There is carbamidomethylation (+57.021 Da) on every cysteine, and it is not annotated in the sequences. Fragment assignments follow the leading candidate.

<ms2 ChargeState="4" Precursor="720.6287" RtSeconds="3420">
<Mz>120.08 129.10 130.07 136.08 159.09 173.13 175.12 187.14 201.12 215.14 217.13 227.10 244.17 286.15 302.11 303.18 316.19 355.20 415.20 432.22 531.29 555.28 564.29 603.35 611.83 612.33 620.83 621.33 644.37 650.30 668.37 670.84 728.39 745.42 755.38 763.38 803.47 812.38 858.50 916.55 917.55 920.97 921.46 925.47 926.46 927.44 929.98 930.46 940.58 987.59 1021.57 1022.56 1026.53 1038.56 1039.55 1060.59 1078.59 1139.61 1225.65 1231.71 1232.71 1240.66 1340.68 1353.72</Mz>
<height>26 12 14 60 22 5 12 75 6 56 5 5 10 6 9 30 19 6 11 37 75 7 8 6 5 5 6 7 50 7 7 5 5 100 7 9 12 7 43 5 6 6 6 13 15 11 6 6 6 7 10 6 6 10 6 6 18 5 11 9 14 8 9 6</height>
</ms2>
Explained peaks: y1+ +R = 175.12, y2+ +Q = 303.18, y3+ +E = 432.22, y4+ +V = 531.29, y5+ +L = 644.37, y6+ +T = 745.42, y7+ +L = 858.50, y8+ +Y = 1021.57, y9+ +G = 1078.59, y10+ +F = 1225.65, y11+ +D = 1340.68, b2+ +TL = 215.14, b3+ +T = 316.19, b11++ = 564.29, b12+ +L = 1240.66, b12++ = 620.83, b13+ +I = 1353.72, y2-NH3+ = 286.15, y3-NH3+ = 415.20, y6-NH3+ = 728.39, y9-H2O+ = 1060.59, y12-NH3++ = 755.38, b7-H2O++ = 355.20, b11-H2O++ = 555.28, b12-H2O++ = 611.83, b13-H2O++ = 668.37, b17-H2O++ = 920.97, b17-NH3++ = 921.46, a2+ = 187.14, int. PE = 227.10, int. WD = 302.11, imm(F) = 120.08, imm(Y) = 136.08, imm(W) = 159.09, b12-H2O++ 13C = 612.33, b12++ 13C = 621.33
Top hit: TLTPEKGQSQGLIWDFGYLTLVEQR
Confidence in the match: secure
Precursor error: -0.3 ppm
Matched intensity: 77%
Cleavages seen: 16 of 24
Species: Homo sapiens
Precursor neutral mass: 2878.486 Da

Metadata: Sample: Homo sapiens. The digest was prepared with trypsin. Fragment ions were generated by HCD.